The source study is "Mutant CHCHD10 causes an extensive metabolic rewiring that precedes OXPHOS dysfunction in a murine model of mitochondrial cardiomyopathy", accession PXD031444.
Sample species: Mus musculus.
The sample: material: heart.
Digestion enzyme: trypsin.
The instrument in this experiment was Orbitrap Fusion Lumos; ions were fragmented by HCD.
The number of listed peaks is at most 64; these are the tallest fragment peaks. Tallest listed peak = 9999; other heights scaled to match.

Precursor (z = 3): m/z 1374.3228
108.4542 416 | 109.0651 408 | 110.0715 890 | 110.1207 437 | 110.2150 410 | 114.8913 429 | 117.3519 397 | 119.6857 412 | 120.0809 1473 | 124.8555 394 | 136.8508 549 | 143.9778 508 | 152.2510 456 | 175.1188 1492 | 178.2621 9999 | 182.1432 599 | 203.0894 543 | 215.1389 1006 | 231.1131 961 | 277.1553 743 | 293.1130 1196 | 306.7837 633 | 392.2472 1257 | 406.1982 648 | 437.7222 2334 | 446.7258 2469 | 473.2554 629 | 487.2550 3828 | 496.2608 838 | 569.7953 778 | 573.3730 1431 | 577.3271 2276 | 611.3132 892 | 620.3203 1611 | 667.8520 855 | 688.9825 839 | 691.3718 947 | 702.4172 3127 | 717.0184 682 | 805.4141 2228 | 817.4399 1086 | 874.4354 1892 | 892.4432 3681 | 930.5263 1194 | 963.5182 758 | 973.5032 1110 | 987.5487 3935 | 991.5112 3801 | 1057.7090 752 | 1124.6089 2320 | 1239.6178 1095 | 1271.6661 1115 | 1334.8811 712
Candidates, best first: {"[+304.2071]-SGQNNSVFTLYELTSGEDTEDEEFHGLDEATLLR": 0.90}
Error: +2.6 ppm | Share of listed intensity explained: 54% | Cleavages seen: 15 of 33
Identified fragments: 110.0715 is immonium H, 120.0809 is immonium F, 175.1188 is y1, 215.1389 is int(TL), 277.1553 is int(LY), 293.1130 is int(YE), 392.2472 is b1, 406.1982 is int(LYE), 573.3730 is y5, 577.3271 is b3, 691.3718 is b4, 702.4172 is y6, 805.4141 is b5, 817.4399 is y7, 874.4354 is b6-H2O, 892.4432 is b6, 930.5263 is y8, 963.5182 is a7, 973.5032 is b7-H2O, 987.5487 is y9, 991.5112 is b7, 1124.6089 is y10, 1239.6178 is b9, 1271.6661 is y11